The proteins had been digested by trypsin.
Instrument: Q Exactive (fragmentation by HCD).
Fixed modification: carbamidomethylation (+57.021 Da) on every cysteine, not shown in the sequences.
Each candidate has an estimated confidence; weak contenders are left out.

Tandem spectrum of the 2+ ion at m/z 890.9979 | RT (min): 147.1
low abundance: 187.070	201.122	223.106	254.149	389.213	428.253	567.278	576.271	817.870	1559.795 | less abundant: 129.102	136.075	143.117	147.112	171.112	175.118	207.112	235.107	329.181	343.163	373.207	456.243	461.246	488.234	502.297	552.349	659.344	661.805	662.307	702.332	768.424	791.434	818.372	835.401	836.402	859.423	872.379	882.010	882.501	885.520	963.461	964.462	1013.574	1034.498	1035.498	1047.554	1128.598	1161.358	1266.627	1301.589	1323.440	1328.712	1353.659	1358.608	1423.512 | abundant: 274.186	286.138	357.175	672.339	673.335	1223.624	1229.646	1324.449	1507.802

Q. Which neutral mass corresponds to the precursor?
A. Neutral mass: 1779.981 Da; formula: (m/z − 1.00728) × 2.

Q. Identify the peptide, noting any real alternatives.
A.
1. KAGPVVTDQGNLVLDVR (confidence 99%)

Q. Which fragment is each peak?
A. y1 175.118, y2 274.186, y3 389.213, y4 502.297, y8 885.520, y9 1013.574, y10 1128.598, y11 1229.646, y12 1328.712, y15²⁺ 791.434, b6 552.349, b8 768.424, b15 1507.802, internal GPV 254.149

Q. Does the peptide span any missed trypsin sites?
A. 1, C-terminal to K1.

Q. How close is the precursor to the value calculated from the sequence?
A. A theoretical m/z of 890.9994 puts the error at -1.7 ppm.

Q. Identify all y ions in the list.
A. y1, y2, y3, y4, y8, y9, y10, y11, y12 and y15.